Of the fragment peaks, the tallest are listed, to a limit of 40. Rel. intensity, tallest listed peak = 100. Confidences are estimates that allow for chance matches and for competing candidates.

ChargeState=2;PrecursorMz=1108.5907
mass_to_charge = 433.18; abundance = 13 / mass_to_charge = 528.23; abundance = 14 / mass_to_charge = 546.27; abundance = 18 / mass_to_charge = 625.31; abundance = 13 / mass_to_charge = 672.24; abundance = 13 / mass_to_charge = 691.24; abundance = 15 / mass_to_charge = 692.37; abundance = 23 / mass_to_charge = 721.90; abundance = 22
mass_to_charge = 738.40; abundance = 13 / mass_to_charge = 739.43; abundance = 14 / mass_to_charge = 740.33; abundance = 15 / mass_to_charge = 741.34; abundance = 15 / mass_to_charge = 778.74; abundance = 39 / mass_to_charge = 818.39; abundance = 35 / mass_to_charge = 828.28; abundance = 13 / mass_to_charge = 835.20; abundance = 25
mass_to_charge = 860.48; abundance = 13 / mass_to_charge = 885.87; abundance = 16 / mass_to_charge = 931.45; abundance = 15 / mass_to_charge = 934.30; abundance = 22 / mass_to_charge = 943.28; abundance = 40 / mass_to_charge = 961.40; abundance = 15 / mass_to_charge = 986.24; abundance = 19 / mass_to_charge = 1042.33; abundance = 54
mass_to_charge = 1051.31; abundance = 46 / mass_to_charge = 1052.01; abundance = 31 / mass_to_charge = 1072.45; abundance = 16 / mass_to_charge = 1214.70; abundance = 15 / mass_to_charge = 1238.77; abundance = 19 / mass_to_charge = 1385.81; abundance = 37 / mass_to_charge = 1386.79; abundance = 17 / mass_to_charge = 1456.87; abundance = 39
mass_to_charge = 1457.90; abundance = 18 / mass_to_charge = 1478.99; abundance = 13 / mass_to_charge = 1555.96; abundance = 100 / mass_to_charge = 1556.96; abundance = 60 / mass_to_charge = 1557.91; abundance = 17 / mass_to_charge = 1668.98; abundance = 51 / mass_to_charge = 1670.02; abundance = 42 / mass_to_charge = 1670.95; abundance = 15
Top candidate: IDISPLVSVDKAFAVITDSEP
Certainty: 99%
Modified residues: none
Formula: C100H162N22O34
Calculated monoisotopic mass: 2215.1624 Da
Explained intensity: 57%
Backbone bonds with an ion: 9 of 20
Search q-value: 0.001
Measured neutral mass: 2215.167 Da
Residues whose order the peaks leave open: D2-V7, S8-A12, T17-D18, S19-E20
Ions assigned:
mass_to_charge = 433.18; abundance = 13; assignment = none / mass_to_charge = 528.23; abundance = 14; assignment = none / mass_to_charge = 546.27; abundance = 18; assignment = none / mass_to_charge = 625.31; abundance = 13; assignment = none / mass_to_charge = 672.24; abundance = 13; assignment = none / mass_to_charge = 691.24; abundance = 15; assignment = none / mass_to_charge = 692.37; abundance = 23; assignment = none / mass_to_charge = 721.90; abundance = 22; assignment = none
mass_to_charge = 738.40; abundance = 13; assignment = b7 / mass_to_charge = 739.43; abundance = 14; assignment = none / mass_to_charge = 740.33; abundance = 15; assignment = none / mass_to_charge = 741.34; abundance = 15; assignment = none / mass_to_charge = 778.74; abundance = 39; assignment = b15 2+ / mass_to_charge = 818.39; abundance = 35; assignment = none / mass_to_charge = 828.28; abundance = 13; assignment = none / mass_to_charge = 835.20; abundance = 25; assignment = b16 2+
mass_to_charge = 860.48; abundance = 13; assignment = none / mass_to_charge = 885.87; abundance = 16; assignment = none / mass_to_charge = 931.45; abundance = 15; assignment = none / mass_to_charge = 934.30; abundance = 22; assignment = none / mass_to_charge = 943.28; abundance = 40; assignment = b18 2+ / mass_to_charge = 961.40; abundance = 15; assignment = none / mass_to_charge = 986.24; abundance = 19; assignment = none / mass_to_charge = 1042.33; abundance = 54; assignment = none
mass_to_charge = 1051.31; abundance = 46; assignment = b20 2+ / mass_to_charge = 1052.01; abundance = 31; assignment = y20 2+ / mass_to_charge = 1072.45; abundance = 16; assignment = none / mass_to_charge = 1214.70; abundance = 15; assignment = none / mass_to_charge = 1238.77; abundance = 19; assignment = b12 / mass_to_charge = 1385.81; abundance = 37; assignment = b13 / mass_to_charge = 1386.79; abundance = 17; assignment = b13 13C / mass_to_charge = 1456.87; abundance = 39; assignment = b14
mass_to_charge = 1457.90; abundance = 18; assignment = b14 13C / mass_to_charge = 1478.99; abundance = 13; assignment = y14 / mass_to_charge = 1555.96; abundance = 100; assignment = b15 / mass_to_charge = 1556.96; abundance = 60; assignment = b15 13C / mass_to_charge = 1557.91; abundance = 17; assignment = none / mass_to_charge = 1668.98; abundance = 51; assignment = b16 / mass_to_charge = 1670.02; abundance = 42; assignment = b16 13C / mass_to_charge = 1670.95; abundance = 15; assignment = none

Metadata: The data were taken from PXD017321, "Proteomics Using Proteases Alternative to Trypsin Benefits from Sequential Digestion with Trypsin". Organism of origin: Schizosaccharomyces pombe OY26. Conditions of this sample: strain: oy26; material: whole cell lysate; extract: in-gel digest with GluC. The proteins had been digested by Glu-C. Peptides were fragmented with CID and the spectra were recorded on LTQ Orbitrap Elite. Fragments were measured at unit resolution, so match them within 0.5 m/z.